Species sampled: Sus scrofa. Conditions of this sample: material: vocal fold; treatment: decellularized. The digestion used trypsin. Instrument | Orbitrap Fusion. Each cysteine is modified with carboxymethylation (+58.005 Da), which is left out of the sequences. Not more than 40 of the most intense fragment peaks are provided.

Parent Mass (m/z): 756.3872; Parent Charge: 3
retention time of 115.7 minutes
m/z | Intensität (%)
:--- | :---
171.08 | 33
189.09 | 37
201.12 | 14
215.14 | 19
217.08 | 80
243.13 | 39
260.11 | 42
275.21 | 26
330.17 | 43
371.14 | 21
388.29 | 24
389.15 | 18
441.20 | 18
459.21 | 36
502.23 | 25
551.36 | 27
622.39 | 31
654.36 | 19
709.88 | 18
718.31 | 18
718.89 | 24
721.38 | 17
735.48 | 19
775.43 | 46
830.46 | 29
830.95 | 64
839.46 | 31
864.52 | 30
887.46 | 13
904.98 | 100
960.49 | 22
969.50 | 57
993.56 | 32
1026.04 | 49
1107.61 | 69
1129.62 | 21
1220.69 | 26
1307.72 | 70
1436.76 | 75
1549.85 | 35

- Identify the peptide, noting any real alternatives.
  TDLEMQIESLNEELAYLKK
Confidence: 99%

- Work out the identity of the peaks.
  904.98 y15²⁺; 217.08 b2; 1436.76 y12; 1307.72 y11; 1107.61 y9; 830.95 y14-NH3²⁺; 969.50 y16²⁺; 1026.04 y17²⁺; 775.43 y13²⁺; 330.17 b3; 260.11 internal MQ; 243.13 internal LE; 189.09 a2; 459.21 b4; 1549.85 y13; 993.56 y8; 622.39 y5; 839.46 y14²⁺; 864.52 y7; 830.46 y14-H2O²⁺; 551.36 y4; 1220.69 y10; 275.21 y2; 502.23 internal LEMQ; 718.89 y12²⁺; 388.29 y3; 960.49 y16-H2O²⁺; 371.14 internal EMQ-H2O; 215.14 internal LE-CO; 735.48 y6; 654.36 y11²⁺; 441.20 b4-H2O; 709.88 y12-H2O²⁺; 389.15 internal EMQ; 718.31 b6; 201.12 internal SL

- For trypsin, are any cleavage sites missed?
  The number of missed sites is 1: after K18.